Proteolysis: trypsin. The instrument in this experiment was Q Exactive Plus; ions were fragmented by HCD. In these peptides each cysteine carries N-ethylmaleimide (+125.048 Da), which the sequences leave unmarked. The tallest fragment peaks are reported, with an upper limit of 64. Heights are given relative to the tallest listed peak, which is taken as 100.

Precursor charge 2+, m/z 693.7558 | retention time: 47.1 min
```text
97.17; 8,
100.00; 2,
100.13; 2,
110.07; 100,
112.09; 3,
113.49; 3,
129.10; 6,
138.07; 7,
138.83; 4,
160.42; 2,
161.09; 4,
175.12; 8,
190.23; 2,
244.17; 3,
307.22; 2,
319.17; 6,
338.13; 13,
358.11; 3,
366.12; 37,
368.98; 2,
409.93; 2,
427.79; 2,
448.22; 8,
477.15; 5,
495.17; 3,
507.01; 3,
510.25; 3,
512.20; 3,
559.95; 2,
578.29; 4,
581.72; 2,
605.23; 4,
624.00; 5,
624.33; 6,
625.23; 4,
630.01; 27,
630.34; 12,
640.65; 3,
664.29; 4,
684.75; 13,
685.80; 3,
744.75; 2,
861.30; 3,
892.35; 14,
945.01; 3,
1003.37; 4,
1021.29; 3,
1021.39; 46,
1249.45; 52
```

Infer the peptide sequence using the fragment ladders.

The precursor at m/z 693.7558, charge 2+, has a neutral mass of 1385.497 Da.

y-ion ladder, read starting at the C-terminus, from H2O plus a proton (19.018):
y1 175.12: +156.10 = R
y3 319.17: +144.05 = a gap that fits G + S (order open)
y4 448.22: +129.05 = E
y6 664.29: +216.07 = a gap that fits D + T, or E + S (order open)
y7 892.35: +228.06 = C(+125.05)
y8 1021.39: +129.04 = E
y9 1249.45: +228.06 = C(+125.05)
Difference between MH+ and the last y ion: 137.05 = H

Beginning at a proton (1.007), read the b ions from the N-terminus:
b2 366.12: +365.11 = a gap that fits C(+125.05) + H (order open)
b3 495.17: +129.05 = E

The steps fix HCEC[216.07 Da]E[144.05 Da]R, where a mass stands for residues that they leave open.

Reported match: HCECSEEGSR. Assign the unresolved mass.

SE weighs 216.075, for the gap of 216.07.
GS weighs 144.053, for the gap of 144.05.
Total: 1385.498 Da calculated, 1385.497 Da from the precursor.

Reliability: 0.99
Assigned peaks: H immonium = 110.07, R-NH3 immonium = 112.09, y(1) = 175.12, y(3) = 319.17, a(2) = 338.13, internal CE = 358.11, b(2) = 366.12, y(4) = 448.22, b(3)-H2O = 477.15, b(3) = 495.17, y(9)(2+) = 625.23, y(6) = 664.29, parent-H2O(2+) = 684.75, y(7) = 892.35, y(8)-H2O = 1003.37, y(8) = 1021.39, y(9) = 1249.45